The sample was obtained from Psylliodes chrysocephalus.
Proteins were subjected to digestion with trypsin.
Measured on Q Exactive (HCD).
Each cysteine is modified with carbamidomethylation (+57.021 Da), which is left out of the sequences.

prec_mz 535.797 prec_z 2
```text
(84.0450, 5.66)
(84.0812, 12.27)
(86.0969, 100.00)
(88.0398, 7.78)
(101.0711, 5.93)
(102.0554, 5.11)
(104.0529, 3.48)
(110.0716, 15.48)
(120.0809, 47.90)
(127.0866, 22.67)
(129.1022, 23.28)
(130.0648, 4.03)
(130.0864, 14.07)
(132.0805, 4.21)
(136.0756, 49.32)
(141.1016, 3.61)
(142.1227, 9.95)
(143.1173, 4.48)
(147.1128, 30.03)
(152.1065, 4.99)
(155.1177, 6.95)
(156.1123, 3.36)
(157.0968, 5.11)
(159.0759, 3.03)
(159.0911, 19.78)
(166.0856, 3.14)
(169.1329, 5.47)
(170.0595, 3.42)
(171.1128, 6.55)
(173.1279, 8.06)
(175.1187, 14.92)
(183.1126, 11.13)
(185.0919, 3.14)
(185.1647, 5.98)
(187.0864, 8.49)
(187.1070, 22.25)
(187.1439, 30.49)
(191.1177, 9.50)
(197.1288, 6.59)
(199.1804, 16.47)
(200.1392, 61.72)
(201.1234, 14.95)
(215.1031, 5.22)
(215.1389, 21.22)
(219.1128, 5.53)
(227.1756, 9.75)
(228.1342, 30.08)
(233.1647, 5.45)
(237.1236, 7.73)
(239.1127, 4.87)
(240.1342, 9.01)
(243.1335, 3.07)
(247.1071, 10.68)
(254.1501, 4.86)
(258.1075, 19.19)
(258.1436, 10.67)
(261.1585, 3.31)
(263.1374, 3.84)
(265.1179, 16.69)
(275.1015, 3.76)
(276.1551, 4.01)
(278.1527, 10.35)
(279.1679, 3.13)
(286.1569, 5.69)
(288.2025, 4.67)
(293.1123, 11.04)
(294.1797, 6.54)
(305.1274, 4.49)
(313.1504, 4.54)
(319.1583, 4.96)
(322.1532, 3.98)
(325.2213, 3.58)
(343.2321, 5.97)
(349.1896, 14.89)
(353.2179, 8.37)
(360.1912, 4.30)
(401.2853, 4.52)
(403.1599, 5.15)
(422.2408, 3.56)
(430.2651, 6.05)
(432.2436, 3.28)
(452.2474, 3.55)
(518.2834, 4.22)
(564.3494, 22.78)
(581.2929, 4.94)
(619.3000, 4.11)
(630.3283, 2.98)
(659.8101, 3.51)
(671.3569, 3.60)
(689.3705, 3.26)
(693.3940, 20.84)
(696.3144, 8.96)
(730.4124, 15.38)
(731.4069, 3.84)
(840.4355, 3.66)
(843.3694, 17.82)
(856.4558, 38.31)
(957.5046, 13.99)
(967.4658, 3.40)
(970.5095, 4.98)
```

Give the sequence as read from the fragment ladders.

At charge 2+, a precursor m/z of 535.797 gives a neutral mass of 1069.579 Da.

We read the y series from the C-terminus, starting from water plus a proton (19.018):
y1 175.1187: +156.1009 = R
y2 288.2025: +113.0838 = L/I
y3 401.2853: +113.0828 = L/I
y4 564.3494: +163.0641 = Y
y5 693.3940: +129.0446 = E
y6 856.4558: +163.0618 = Y
y7 957.5046: +101.0488 = T
From the last y ion to the whole peptide (MH+): 113.08 = L/I

The matching peptide is LTYEYLLR; 1069.581 Da is its calculated mass. Note that the steps do not separate L from I.

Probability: 99%
What each peak is:
- immonium E-H2O, 84.0450
- immonium L/I, 86.0969
- immonium E, 102.0554
- immonium Y, 136.0756
- y1, 175.1187
- a2, 187.1439
- b2-H2O, 197.1288
- b2, 215.1389
- y2, 288.2025
- b3-H2O, 360.1912
- y3, 401.2853
- y4, 564.3494
- y5, 693.3940
- y6, 856.4558
- y7, 957.5046